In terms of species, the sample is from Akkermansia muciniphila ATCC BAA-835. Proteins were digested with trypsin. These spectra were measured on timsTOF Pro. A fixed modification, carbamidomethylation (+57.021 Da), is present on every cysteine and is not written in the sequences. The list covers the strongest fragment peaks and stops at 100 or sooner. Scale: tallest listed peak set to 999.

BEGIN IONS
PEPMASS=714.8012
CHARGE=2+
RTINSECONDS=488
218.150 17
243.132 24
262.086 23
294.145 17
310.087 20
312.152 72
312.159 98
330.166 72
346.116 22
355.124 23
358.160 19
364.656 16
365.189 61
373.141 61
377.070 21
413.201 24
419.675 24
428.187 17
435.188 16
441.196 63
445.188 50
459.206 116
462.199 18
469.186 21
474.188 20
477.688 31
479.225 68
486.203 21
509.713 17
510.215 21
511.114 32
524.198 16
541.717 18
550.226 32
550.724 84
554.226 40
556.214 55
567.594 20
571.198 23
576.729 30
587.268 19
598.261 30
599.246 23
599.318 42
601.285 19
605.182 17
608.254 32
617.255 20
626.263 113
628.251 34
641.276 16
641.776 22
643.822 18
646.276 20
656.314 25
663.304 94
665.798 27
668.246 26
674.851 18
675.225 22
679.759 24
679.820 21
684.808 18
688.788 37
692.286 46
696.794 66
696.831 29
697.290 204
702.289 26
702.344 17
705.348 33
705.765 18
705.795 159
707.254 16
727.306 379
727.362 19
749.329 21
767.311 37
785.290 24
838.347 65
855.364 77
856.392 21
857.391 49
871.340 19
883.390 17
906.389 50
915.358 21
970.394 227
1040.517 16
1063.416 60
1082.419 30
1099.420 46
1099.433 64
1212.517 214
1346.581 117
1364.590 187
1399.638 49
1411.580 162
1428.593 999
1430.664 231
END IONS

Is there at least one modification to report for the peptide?
Yes, it is modified: oxidation on M8 and oxidation on M10.

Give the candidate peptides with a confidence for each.
* ESLEDQTM[Oxidation]NM[Oxidation]AK | very high

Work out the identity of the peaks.
1428.593 precursor
727.306 y6
970.394 y8
1212.517 y10
705.795 precursor-H2O²⁺
459.206 b4
626.263 y5
312.159 b3-H2O
855.364 y7
330.166 b3
479.225 y4
838.347 y7-NH3
1099.433 y9
441.196 b4-H2O
365.189 y3
556.214 b5-H2O
906.389 y8-CH4SO
445.188 internal SLED
550.226 y9²⁺
1082.419 y9-NH3
702.289 b6
419.675 y7-NH3²⁺
641.776 y11-H2O²⁺ iso1
358.160 internal LED
462.199 y4-NH3
218.150 y2
428.187 y7²⁺
641.276 y11-H2O²⁺